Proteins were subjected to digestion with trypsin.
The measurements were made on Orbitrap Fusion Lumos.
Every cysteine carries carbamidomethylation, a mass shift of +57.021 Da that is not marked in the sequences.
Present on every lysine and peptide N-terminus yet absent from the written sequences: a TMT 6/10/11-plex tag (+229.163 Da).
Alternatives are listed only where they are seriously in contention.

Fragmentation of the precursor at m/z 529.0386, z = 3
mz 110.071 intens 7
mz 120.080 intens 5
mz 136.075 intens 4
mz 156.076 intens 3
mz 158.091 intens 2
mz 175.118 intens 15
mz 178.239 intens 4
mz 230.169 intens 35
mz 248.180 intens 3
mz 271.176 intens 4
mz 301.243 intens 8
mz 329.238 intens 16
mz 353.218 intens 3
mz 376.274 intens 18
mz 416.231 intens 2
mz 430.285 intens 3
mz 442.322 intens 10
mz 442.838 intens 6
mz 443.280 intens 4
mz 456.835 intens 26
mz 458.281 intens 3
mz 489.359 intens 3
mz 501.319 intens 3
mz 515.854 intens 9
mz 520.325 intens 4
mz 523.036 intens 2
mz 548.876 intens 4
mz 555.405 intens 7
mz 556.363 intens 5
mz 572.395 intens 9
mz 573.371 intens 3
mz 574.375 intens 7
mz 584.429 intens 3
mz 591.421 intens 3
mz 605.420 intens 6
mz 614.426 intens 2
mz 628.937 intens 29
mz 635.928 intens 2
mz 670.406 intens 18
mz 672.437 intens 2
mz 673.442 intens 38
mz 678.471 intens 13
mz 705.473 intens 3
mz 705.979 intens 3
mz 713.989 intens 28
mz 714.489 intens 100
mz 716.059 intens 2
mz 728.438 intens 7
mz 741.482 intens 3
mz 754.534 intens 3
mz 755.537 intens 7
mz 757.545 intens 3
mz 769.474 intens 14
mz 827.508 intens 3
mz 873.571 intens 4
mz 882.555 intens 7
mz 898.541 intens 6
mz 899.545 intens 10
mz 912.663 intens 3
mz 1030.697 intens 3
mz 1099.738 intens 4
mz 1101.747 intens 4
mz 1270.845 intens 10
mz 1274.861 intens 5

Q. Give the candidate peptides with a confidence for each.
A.
  VLIKPSIK (almost certain, 99%)

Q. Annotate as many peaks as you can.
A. 230.17 (tag ion), 301.24 (a1), 329.24 (b1), 376.27 (y1), 442.32 (b2), 456.84 (b4^2), 489.36 (y2), 515.85 (y5^2), 523.04 (precursor-H2O^3), 548.88 (b6^2), 555.41 (b3), 572.40 (y6^2), 584.43 (internal-LIK), 605.42 (b7^2), 628.94 (y7^2), 673.44 (y4), 912.66 (b4), 1030.70 (y5)